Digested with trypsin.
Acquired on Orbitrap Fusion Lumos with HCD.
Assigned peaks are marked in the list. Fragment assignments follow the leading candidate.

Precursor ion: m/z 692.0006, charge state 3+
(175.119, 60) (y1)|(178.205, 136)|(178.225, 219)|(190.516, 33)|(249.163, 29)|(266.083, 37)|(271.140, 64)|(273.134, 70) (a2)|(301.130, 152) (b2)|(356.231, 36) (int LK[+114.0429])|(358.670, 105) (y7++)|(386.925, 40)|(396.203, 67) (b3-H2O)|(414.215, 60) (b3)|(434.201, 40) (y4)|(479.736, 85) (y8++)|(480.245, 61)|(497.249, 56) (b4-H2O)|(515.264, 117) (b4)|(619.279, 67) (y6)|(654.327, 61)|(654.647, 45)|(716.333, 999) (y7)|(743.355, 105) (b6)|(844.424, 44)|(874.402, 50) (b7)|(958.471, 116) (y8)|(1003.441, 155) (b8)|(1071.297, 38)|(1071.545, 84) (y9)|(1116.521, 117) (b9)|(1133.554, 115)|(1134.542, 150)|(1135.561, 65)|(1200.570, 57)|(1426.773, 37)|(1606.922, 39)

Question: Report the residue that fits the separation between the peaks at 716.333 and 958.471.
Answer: A gap of 242.138 fits lysine (K) with a diglycine remnant of ubiquitin, residue mass 242.138.

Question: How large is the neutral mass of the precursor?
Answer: The value is 2072.980 Da, the product of (m/z − 1.00728) and 3.

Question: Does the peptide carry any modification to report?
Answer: Yes, the following: a diglycine remnant of ubiquitin on K10.

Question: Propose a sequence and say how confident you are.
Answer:
  HYITPMMELK[+114.0429]PNAGSDR (prob. 99%)